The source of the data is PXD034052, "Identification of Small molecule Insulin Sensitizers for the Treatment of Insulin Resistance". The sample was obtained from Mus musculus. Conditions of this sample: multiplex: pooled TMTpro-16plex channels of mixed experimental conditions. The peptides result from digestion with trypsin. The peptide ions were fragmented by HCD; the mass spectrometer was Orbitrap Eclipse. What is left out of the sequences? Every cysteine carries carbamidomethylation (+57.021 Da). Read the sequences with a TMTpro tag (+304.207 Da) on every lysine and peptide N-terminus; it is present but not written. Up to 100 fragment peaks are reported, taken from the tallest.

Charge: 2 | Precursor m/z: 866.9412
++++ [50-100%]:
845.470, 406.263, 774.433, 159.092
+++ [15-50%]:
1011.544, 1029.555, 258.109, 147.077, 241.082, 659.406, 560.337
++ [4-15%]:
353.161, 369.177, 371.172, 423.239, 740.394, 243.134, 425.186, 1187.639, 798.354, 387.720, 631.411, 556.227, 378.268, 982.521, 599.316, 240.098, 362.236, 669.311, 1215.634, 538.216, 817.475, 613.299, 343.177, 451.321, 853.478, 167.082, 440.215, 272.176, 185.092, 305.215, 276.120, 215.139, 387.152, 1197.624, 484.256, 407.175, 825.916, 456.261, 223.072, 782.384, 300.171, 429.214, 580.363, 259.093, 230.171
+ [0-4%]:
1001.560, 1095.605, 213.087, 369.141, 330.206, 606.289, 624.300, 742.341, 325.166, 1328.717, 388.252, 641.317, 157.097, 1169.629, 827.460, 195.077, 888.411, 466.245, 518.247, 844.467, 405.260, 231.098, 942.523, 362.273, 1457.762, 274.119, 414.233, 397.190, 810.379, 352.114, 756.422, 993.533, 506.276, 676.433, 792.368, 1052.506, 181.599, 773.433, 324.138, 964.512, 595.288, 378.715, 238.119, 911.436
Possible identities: {"TPGVDAPSWLEEQ": "secure"}
Modifications: only the fixed ones
Elemental formula: C71[13C]7H118N16[15N]2O26
Calculated mass: 1731.8640 Da
Precursor error: +2.2 ppm
Matched intensity: 71%
Observed mass: 1731.868 Da
Peaks accounted for: 147.077 y1 | 157.097 int GV | 159.092 immonium W | 167.082 int PS-H2O | 185.092 int PS | 215.139 int LE-CO | 243.134 int LE | 258.109 y2-H2O | 259.093 y2-NH3 | 272.176 int WL-CO | 274.119 int SW | 276.120 y2 | 300.171 int WL | 305.215 intact tag | 353.161 int PSW-H2O | 369.177 int PGVD | 371.172 int PSW | 378.268 a1 | 387.152 y3-H2O | 406.263 b1 | 429.214 int WLE | 440.215 int PGVDA | 484.256 int PSWL | 518.247 y4 | 560.337 b3 | 613.299 int PSWLE | 631.411 a4 | 659.406 b4 | 742.341 int PSWLEE | 756.422 b5-H2O | 774.433 b5 | 817.475 a6 | 827.460 b6-H2O | 845.470 b6 | 888.411 y7 | 942.523 b7 | 1001.560 a8 | 1011.544 b8-H2O | 1029.555 b8 | 1187.639 a9 | 1197.624 b9-H2O | 1215.634 b9 | 1328.717 b10 | 1457.762 b11